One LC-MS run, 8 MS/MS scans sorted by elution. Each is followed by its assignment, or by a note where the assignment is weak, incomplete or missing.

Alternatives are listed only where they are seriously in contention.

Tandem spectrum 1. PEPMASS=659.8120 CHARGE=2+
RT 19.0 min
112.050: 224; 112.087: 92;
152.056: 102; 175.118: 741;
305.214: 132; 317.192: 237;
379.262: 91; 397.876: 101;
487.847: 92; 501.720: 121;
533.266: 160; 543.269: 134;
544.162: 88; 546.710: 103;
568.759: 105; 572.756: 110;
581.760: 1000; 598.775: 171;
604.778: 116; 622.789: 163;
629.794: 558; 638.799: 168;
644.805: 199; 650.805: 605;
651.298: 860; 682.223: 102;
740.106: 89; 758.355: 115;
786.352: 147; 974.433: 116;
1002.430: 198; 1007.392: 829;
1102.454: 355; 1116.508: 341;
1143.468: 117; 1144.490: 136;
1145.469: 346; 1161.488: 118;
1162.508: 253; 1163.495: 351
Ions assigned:
112.09,imm(R-NH3)
175.12,y1
305.21,tag ion
317.19,y3
533.27,y5
543.27,b2
650.81,precursor-H2O²⁺
651.30,precursor-NH3²⁺
758.36,a4
786.35,b4
974.43,a6
1002.43,b6
Proposed sequence: (+304.21)-SENESEAAR and a sodium ion in place of a proton (+21.982 Da), position not fixed by the fragments (confidence 90%)
Species: Mus musculus

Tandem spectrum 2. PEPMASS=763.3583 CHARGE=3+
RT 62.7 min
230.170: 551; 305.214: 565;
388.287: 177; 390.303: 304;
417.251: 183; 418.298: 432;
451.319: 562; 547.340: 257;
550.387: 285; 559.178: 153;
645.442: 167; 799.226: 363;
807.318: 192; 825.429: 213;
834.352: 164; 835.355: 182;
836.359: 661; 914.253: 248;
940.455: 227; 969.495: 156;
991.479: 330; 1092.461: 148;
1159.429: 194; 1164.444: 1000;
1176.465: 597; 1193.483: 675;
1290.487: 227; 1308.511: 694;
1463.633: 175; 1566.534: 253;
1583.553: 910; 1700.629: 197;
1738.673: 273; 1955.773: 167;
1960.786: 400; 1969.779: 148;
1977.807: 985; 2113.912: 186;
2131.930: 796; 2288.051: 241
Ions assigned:
305.21,tag ion
390.30,a1
418.30,b1
451.32,y1
547.34,b2
550.39,y2
825.43,b4
940.46,b5
969.50,y6
1738.67,b12
2288.05,precursor
Proposed sequence: (+304.21)-IEYDDQNDGSC(+57.02)DVK(+304.21) plus a sodium ion in place of a proton (+21.982 Da), site not determined (confidence 90%)
Species: Mus musculus

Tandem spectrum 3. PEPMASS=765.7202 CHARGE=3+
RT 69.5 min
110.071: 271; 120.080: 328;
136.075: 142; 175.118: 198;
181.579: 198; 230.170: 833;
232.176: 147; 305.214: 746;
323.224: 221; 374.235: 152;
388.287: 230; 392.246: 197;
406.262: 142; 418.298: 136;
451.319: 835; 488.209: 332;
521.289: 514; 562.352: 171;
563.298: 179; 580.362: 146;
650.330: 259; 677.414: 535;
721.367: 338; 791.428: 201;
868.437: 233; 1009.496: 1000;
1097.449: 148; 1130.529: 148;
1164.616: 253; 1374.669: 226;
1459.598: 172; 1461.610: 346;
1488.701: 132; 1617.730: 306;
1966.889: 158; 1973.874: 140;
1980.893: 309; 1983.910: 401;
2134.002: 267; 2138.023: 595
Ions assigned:
120.08,imm(F)
305.21,tag ion
406.26,b1
451.32,y1
488.21,DSER internal
521.29,b2
562.35,y2-H2O
580.36,y2
650.33,b3
677.41,y3
721.37,b4
868.44,b5
1130.53,b7
1164.62,y7
1617.73,b11
Proposed sequence: (+304.21)-TDEAFFDSERDPEK(+304.21) picked at isotope +1 (confidence 99%)
Calculated monoisotopic mass: 2293.1360 Da | Species: Mus musculus

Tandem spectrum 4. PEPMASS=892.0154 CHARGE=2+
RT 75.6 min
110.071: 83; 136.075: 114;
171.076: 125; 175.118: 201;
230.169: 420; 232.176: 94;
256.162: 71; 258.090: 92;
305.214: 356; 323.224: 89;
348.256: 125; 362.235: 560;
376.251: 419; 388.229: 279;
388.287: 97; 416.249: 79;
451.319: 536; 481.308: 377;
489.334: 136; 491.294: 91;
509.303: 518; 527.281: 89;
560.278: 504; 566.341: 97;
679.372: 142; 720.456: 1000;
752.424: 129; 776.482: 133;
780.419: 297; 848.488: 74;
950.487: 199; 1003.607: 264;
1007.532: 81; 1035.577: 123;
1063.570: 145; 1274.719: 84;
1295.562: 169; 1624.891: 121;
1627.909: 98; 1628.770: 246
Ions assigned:
171.08,P(+15.99)G internal
305.21,tag ion
362.24,b1
451.32,y1
481.31,a2
491.29,b2-H2O
509.30,b2
679.37,b4
720.46,y4
752.42,a5
780.42,b5
950.49,b7
1003.61,y7
1035.58,a8
1063.57,b8
1274.72,y10
Proposed sequence: (+304.21)-GFP(+15.99)GTP(+15.99)GLP(+15.99)GVK(+304.21) (confidence 75%)

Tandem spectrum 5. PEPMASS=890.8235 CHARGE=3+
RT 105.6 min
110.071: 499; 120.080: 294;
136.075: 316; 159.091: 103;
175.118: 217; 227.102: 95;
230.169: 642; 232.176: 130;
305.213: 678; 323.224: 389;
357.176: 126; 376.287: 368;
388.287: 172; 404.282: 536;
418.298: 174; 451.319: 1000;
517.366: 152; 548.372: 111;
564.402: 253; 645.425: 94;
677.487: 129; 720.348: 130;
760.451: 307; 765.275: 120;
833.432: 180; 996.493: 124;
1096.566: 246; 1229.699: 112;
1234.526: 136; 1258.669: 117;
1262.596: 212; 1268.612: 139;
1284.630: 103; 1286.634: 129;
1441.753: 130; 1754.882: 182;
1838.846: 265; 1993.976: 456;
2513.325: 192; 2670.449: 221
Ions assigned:
305.21,tag ion
357.18,LQD internal
376.29,a1
404.28,b1
451.32,y1
517.37,b2
564.40,y2
645.43,b3
677.49,y3
760.45,b4
1229.70,b8
1441.75,y9
1993.98,b14
2670.45,precursor
Proposed sequence: (+304.21)-VLQDLQLDQENQQDLLK(+304.21) plus a sodium ion in place of a proton (+21.982 Da), site not determined (confidence 90%)
Species: Mus musculus

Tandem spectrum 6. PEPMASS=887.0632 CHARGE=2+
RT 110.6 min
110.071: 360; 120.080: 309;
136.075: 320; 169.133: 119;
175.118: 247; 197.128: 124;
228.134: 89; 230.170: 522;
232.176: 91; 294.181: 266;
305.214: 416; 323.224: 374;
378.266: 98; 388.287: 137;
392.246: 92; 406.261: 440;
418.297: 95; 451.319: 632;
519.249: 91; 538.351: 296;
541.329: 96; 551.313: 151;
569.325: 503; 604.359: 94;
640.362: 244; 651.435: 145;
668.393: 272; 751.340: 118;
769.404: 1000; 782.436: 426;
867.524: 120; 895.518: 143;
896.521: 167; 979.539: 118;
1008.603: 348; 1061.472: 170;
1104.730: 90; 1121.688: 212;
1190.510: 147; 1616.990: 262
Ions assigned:
136.08,imm(Y)
228.13,GGI internal
305.21,tag ion
378.27,a1
406.26,b1
451.32,y1
538.35,y2
541.33,a2
551.31,b2-H2O
569.33,b2
651.44,y3
668.39,b3
782.44,b5
867.52,a6
895.52,b6
896.52,b6 isotope
1008.60,b7
1104.73,y8
1121.69,b8
Proposed sequence: (+304.21)-TYVGGILLLSK(+304.21) picked at isotope +1 (confidence 99%)
Calculated monoisotopic mass: 1771.1105 Da | Species: Mus musculus

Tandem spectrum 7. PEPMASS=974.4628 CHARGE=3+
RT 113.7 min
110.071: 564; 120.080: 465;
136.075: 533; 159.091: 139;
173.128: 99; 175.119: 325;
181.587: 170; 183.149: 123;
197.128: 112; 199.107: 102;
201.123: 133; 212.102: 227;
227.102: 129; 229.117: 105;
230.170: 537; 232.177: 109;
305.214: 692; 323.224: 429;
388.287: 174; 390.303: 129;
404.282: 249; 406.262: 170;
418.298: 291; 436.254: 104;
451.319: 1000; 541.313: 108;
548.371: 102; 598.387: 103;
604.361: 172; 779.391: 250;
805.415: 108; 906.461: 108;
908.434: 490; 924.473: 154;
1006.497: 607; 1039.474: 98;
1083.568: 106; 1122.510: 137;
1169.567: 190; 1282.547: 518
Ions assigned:
120.08,imm(F)
175.12,y1
305.21,tag ion
436.25,b1
779.39,b4
908.43,b5
1039.47,b6
1122.51,b7-H2O
1282.55,y11
Proposed sequence: (+304.21)-MLDDEMTVSLSLPSESSMFNNNR (confidence 90%)
Calculated monoisotopic mass: 2920.3577 Da | Species: Mus musculus

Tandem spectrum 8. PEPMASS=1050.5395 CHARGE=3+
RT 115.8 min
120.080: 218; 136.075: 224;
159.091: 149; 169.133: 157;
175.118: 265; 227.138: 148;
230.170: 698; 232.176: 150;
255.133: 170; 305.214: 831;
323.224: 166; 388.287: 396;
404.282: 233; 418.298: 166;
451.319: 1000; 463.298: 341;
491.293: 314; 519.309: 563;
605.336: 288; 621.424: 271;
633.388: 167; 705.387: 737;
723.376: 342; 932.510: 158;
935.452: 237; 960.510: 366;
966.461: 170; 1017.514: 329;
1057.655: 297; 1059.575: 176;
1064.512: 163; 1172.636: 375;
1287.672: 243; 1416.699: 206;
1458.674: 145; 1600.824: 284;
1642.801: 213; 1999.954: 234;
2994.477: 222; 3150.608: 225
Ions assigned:
159.09,imm(W)
305.21,tag ion
451.32,y1
463.30,a1
491.29,b1
605.34,b2
621.42,y3
935.45,b5
1287.67,y8
1416.70,y9
1600.82,y11
1999.95,b15
Proposed sequence: (+304.21)-WNTDNTLGTEIAIEDQIC(+57.02)QGLK(+304.21) with a sodium ion in place of a proton (+21.982 Da); the site is not settled (confidence 40%)

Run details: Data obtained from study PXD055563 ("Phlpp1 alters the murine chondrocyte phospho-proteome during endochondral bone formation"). The sample comes from Mus musculus. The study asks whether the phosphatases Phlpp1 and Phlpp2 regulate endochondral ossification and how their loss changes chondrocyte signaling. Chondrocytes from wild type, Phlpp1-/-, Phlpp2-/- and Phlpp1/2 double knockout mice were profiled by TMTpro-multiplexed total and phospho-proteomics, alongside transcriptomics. Experimental condition: material: chondrocytes; extract: total protein (unenriched); fraction: 01. Digest: trypsin. Source instrument: Orbitrap Fusion Lumos.